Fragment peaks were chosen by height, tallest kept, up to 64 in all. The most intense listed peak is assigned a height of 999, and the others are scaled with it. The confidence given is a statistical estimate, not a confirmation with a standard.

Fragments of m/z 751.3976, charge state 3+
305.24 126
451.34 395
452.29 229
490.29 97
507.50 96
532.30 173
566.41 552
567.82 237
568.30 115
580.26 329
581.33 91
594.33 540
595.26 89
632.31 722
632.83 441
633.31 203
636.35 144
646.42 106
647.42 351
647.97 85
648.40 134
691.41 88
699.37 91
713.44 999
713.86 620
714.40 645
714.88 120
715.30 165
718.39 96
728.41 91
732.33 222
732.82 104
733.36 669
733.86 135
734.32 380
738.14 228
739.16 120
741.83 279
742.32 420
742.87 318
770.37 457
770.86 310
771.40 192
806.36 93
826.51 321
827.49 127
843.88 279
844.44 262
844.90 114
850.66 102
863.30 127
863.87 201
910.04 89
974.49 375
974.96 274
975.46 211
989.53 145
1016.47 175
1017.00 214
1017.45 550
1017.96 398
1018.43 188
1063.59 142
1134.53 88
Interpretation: [+304.2054]-M[+15.9949]GAPESGLAEYLFDK[+304.2054] - almost certain, 99%
Mods: an iTRAQ 8-plex tag on the N-terminus, oxidation on M1 and an iTRAQ 8-plex tag on K15; Precursor mass error: +2.4 ppm; Bonds covered: 9 of 14; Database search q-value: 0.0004; Protein: Ferritin heavy chain (FTH1, P02794); Protein's organism: Homo sapiens; Precursor neutral mass: 2251.171 Da; Stretches of unproven order: M1-A3, P4-E5, S6-L8
Ion assignments: 451.34: y1, 566.41: y2, 713.44: y3, 826.51: y4, 989.53: y5, 580.26: b3, 806.36: b5, 1063.59: b8, 532.30: b8 2+, 1134.53: b9, 567.82: b9 2+, 632.31: b10 2+, 713.86: b11 2+, 770.37: b12 2+, 843.88: b13 2+, 581.33: b3 isotope, 827.49: y4 isotope

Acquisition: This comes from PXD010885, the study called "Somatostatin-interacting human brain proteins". The specimen is from Homo sapiens. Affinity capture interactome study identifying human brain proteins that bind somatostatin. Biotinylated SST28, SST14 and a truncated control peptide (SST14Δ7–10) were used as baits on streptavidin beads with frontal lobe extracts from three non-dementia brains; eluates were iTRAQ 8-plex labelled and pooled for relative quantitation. Conditions of this sample: material: brain frontal lobe extract; clinical group: non-dementia postmortem; extract: streptavidin affinity capture eluate with biotinylated somatostatin peptide baits; mixed baits: SST28, SST14, SST14Δ7–10 control. Protease used: trypsin. MS instrument: Orbitrap Fusion ETD | fragmentation: CID. The fragment scans are low resolution (about ±0.5 m/z).